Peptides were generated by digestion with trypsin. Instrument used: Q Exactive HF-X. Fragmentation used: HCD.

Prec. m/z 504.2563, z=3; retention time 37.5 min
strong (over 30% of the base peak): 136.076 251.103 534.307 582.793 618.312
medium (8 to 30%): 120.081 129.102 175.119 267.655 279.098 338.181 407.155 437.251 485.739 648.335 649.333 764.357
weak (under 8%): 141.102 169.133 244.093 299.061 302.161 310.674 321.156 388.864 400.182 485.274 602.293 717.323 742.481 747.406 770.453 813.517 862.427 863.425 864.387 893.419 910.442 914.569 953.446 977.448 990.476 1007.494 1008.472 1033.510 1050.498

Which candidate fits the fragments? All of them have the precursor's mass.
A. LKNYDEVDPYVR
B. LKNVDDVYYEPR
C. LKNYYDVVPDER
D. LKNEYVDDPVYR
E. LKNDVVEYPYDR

D, that is, LKNEYVDDPVYR.

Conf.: almost certain
Peak labels:
immonium Y 136.076
y1 175.119
y4²⁺ 267.655
y2-NH3 321.156
y2 338.181
int(NEY) 407.155
y3 437.251
b4 485.274
y4 534.307
b5 648.335
y5 649.333
b6 747.406
y6 764.357
b7 862.427
y7 863.425
b8 977.448
y8-H2O 1008.472